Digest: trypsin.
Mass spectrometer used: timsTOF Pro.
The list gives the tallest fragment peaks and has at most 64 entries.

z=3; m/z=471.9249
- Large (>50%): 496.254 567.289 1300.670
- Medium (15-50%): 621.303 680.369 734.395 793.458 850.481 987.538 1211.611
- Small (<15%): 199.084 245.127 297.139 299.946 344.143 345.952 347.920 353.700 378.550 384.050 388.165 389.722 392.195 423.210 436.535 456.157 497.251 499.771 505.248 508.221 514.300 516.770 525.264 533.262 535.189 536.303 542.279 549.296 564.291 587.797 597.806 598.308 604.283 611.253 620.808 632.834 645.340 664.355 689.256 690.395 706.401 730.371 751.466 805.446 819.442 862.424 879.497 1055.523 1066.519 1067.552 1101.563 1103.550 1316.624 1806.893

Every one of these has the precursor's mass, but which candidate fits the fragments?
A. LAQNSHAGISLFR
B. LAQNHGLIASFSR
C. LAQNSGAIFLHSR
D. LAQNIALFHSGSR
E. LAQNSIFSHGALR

Answer: B

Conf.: 99%
Assigned peaks:
y(2)-NH3+	245.127
y(3)-NH3+	392.195
y(4)+	496.254
y(10)-H2O++	542.279
b(5)+	564.291
y(5)+	567.289
b(6)-NH3+	604.283
b(6)+	621.303
y(6)+	680.369
a(7)+	706.401
b(7)+	734.395
y(7)+	793.458
y(8)+	850.481
y(9)+	987.538
y(10)+	1101.563
y(11)-H2O+	1211.611
y(12)+	1300.670